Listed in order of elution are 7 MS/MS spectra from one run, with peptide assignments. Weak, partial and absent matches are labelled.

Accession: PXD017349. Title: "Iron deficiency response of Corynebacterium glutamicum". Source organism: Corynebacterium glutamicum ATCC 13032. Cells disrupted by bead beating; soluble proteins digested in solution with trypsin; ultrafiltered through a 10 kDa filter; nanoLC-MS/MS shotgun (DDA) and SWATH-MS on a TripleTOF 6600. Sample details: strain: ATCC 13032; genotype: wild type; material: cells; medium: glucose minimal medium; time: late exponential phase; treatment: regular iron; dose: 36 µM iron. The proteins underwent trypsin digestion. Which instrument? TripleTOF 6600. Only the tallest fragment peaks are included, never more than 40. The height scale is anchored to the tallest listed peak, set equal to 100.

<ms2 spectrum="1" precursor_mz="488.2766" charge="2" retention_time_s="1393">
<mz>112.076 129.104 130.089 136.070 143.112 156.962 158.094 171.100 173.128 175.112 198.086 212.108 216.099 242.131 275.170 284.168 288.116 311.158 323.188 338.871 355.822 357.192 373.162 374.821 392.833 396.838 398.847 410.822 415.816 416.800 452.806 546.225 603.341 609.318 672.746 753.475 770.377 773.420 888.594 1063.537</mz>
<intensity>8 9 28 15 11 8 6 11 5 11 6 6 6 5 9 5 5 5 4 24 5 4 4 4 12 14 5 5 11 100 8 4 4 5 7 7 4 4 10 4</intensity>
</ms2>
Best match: TTGINTLGAK, probability 50%
Fragment assignments: 130.089 -> y_1-NH3, 275.170 -> y_3, 603.341 -> y_6

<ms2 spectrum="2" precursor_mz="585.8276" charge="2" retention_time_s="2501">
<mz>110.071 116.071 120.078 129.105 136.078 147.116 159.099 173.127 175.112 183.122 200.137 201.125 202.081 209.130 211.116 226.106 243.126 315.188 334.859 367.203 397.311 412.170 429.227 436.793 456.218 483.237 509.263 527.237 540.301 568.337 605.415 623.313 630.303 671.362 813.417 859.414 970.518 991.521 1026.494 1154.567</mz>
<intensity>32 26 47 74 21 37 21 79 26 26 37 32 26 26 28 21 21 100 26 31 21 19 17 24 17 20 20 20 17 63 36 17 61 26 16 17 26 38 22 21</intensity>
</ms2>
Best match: unidentified

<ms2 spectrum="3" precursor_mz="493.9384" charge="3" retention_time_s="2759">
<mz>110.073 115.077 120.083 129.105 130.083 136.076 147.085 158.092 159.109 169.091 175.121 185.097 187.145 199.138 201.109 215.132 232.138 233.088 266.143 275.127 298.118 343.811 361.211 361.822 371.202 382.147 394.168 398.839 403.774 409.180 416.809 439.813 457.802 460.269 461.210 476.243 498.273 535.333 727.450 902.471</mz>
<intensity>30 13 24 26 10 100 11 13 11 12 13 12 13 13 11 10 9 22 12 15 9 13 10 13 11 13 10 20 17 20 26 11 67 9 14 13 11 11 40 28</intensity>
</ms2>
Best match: YNAFTRPAVVSVR, probability 35%
Fragment assignments: 136.076 -> Y immonium, 727.450 -> y_7, 120.083 -> F immonium, 158.092 -> y_1-NH3, 175.121 -> y_1

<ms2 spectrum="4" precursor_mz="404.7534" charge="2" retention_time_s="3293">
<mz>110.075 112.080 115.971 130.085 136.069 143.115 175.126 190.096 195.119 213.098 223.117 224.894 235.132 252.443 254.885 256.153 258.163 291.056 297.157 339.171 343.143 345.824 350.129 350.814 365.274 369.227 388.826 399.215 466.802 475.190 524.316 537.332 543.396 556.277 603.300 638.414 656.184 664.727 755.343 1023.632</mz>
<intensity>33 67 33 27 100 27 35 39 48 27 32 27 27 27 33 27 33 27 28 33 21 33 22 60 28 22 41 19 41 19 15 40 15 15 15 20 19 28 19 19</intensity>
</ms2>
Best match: no reliable match

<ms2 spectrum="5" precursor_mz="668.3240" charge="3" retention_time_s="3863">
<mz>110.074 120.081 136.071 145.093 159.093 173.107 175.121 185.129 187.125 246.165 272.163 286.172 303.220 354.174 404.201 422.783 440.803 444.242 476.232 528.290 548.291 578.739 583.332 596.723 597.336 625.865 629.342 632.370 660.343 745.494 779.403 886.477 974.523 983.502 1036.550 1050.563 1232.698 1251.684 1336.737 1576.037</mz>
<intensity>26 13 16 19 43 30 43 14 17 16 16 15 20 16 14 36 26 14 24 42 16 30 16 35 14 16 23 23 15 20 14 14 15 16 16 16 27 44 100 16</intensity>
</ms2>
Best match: no reliable match

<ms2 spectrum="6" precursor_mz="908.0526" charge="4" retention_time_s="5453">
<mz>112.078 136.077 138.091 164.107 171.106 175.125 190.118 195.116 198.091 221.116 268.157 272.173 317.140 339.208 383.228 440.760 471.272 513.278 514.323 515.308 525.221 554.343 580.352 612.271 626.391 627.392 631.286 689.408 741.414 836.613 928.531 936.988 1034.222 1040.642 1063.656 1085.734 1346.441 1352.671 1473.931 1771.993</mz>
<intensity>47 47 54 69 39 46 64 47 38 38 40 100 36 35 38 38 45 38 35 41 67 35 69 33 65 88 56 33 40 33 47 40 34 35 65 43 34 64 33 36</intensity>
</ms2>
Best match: unassigned

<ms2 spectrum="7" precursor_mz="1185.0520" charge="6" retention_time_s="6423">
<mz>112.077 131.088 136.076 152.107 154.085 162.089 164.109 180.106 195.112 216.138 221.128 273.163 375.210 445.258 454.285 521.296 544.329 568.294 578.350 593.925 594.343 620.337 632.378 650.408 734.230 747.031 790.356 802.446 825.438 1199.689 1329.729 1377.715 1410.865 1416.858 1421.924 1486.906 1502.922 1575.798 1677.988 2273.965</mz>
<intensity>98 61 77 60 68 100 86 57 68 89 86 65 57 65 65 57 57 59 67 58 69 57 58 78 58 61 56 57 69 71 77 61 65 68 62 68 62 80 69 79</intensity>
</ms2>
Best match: unidentified